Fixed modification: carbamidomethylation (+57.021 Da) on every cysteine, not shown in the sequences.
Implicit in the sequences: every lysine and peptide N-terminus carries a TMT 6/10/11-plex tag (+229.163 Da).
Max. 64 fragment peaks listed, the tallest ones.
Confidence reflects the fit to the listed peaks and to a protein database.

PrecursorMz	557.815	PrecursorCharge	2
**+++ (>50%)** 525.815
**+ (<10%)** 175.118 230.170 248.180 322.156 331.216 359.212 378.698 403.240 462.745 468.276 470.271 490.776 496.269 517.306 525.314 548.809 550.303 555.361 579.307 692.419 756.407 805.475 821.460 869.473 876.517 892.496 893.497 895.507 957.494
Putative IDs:
#1 EHM[Oxidation]LLAR | 90%
PTMs: oxidation on M3
Molecular formula: C45[13C]4H84N13[15N]O13S
Cleavages seen: 5 of 6
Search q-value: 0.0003
Taxon: Chaetomium thermophilum
Observed mass: 1113.615 Da
Residues the ladder does not order: M3-L4
Annotation: 175.118 -> y1, 230.170 -> whole tag, 331.216 -> a1, 359.212 -> b1, 378.698 -> b4++, 468.276 -> a2, 496.269 -> b2, 525.815 -> precursor-CH4SO++, 548.809 -> precursor-H2O++, 555.361 -> y5-CH4SO, 579.307 -> b3-CH4SO, 692.419 -> y6-CH4SO, 805.475 -> b5-CH4SO, 869.473 -> b5

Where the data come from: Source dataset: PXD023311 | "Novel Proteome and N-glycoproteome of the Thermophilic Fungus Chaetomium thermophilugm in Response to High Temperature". The origin of the sample is Thermochaetoides thermophila. Conditions of this sample: strain: CGMCC 3.17990; material: mycelium; medium: CCM medium; time: 3 days growth; temperature: 30, 50 and 55 °C mixed in one TMT set; fraction: 8. Digestion of the proteins employed trypsin. Instrument: Q Exactive Plus (fragmentation by HCD).